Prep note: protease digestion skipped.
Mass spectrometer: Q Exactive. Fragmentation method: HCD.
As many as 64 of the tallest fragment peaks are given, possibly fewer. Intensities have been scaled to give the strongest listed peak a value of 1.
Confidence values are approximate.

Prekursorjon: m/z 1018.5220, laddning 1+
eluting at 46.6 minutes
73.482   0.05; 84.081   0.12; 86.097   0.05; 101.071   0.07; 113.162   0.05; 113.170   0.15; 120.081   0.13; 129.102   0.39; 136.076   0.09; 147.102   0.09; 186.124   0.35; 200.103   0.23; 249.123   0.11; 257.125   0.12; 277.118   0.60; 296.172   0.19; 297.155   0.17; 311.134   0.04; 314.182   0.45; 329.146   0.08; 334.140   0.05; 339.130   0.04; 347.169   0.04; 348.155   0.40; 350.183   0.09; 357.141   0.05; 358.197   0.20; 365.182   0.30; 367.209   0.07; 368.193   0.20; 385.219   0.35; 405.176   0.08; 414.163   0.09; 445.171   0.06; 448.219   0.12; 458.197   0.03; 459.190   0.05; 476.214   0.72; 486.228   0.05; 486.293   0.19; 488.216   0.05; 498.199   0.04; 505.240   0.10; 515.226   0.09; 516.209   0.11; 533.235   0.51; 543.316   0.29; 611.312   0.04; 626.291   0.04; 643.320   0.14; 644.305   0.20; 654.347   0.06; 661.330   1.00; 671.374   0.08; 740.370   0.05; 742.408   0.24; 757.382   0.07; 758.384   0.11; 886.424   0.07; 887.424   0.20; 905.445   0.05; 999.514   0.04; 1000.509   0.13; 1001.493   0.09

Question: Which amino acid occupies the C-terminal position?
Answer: It is leucine or isoleucine (L/I).

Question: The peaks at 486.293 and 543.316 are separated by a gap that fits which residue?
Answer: Delta = 57.023; match: glycine (G) (residue mass 57.021).

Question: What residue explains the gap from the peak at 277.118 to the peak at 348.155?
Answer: Observed difference: 71.037. Matching residue: alanine (A). Residue mass: 71.037.

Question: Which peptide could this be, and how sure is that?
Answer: FEAQGKPEL 0.99

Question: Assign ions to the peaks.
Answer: {"immonium K-NH3": 84.08, "immonium L/I": 86.10, "immonium Q": 101.07, "immonium F": 120.08, "GK internal": 186.12, "AQ internal": 200.10, "a2": 249.12, "AQG internal": 257.13, "b2": 277.12, "EAQ-H2O internal": 311.13, "QGK internal": 314.18, "EAQ internal": 329.15, "b3": 348.16, "y3": 358.20, "AQGK internal": 385.22, "a4": 448.22, "b4-NH3": 459.19, "b4": 476.21, "y4": 486.29, "a5": 505.24, "b5-H2O": 515.23, "b5-NH3": 516.21, "b5": 533.24, "y5": 543.32, "b6-H2O": 643.32, "b6-NH3": 644.31, "y6-NH3": 654.35, "b6": 661.33, "y6": 671.37, "b7-H2O": 740.37, "y7": 742.41, "b7": 758.38, "b8": 887.42, "prec-H2O": 1000.51, "prec-NH3": 1001.49}

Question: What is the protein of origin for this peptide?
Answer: p53 and DNA damage-regulated protein 1 (PDRG1, Q9NUG6), residues 103 to 111.

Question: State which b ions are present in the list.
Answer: b2, b3, b4, b5, b6, b7 and b8.

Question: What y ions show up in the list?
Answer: y3, y4, y5, y6 and y7.

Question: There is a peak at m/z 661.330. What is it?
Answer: m/z 661.330 is due to b6, that is, the first 6 residues (FEAQGK), charge 1+.